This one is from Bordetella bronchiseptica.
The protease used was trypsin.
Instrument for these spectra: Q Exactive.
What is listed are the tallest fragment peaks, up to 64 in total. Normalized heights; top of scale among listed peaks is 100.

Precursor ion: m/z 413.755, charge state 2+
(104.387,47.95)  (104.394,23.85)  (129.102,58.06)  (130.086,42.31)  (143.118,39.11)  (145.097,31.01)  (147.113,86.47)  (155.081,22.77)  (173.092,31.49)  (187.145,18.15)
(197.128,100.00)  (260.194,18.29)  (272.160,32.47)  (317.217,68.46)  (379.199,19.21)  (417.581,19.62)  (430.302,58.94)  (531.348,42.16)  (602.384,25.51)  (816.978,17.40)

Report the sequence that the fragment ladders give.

Converting the precursor at m/z 413.755 (2+) to neutral mass gives 825.495 Da.

y ladder (C-terminus first), start = water + proton (19.018):
y1 147.113: +128.095 = K
y2 260.194: +113.081 = L/I
y3 317.217: +57.023 = G
y4 430.302: +113.085 = L/I
y5 531.348: +101.046 = T
y6 602.384: +71.036 = A
Remaining mass between the last y ion and MH+: 224.12 = a gap (residues unknown)

These steps get as far as [224.12]ATLGLK, leaving the gaps open. I and L are not distinguished.

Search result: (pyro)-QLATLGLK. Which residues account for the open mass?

- (pyro)-QL: calculated 224.116, observed 224.12
Calculated mass 825.496 Da; observed 825.495 Da.

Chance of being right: 99%
Explained peaks:
- 129.102: y1-18
- 130.086: y1-17
- 145.097: int AT-28
- 147.113: y1
- 155.081: int AT-18
- 173.092: int AT
- 197.128: a2
- 260.194: y2
- 272.160: int TLG
- 317.217: y3
- 379.199: b4-18
- 430.302: y4
- 531.348: y5
- 602.384: y6